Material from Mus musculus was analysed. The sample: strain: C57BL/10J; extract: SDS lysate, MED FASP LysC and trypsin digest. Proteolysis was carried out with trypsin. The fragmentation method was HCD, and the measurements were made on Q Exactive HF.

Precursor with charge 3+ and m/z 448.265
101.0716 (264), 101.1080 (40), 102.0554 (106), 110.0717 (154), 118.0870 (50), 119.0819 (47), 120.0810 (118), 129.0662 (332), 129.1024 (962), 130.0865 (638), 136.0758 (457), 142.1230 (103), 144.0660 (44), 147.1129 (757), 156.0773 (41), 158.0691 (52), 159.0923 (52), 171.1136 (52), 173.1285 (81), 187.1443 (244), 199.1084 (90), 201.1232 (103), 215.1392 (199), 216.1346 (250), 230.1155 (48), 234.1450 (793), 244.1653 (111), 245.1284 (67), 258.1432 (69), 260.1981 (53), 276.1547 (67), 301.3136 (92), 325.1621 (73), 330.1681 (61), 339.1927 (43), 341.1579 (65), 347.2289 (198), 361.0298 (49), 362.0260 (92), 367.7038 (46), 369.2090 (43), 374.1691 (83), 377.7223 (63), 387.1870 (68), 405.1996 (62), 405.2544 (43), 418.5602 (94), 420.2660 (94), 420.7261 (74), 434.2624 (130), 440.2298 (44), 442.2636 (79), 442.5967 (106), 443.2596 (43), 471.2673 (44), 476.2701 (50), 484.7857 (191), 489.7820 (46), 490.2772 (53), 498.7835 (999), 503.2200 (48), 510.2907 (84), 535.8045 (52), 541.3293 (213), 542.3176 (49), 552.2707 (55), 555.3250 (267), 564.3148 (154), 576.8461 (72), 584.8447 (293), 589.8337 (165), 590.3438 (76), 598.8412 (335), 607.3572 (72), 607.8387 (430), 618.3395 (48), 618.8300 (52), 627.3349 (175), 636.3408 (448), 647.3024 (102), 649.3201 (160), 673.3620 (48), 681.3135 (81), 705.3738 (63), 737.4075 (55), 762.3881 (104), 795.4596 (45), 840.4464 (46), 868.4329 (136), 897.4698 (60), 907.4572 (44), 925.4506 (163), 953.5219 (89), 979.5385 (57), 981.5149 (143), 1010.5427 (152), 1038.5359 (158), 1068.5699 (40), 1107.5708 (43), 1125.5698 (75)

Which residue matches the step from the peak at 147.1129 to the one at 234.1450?
A residue mass of 87.0320, that of serine (S), matches the observed gap of 87.0321.

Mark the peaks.
101.0716 (Q immonium) | 101.1080 (K immonium) | 102.0554 (a1) | 129.1024 (y1-18) | 130.0865 (y1-17) | 147.1129 (y1) | 216.1346 (y2-18) | 234.1450 (y2) | 330.1681 (internal-ELS) | 347.2289 (y3) | 369.2090 (b6-17^2) | 377.7223 (b6^2) | 405.2544 (y10^3) | 434.2624 (b7^2) | 442.2636 (precursor-18^3) | 442.5967 (precursor-18^3 isotope) | 476.2701 (y4) | 489.7820 (b8-18^2) | 498.7835 (b8^2) | 555.3250 (b9^2) | 589.8337 (b10-18^2) | 598.8412 (b10^2) | 737.4075 (b6-17) | 979.5385 (b8-17)

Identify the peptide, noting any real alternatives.
ERARLQLELSK
Posterior probability: 0.98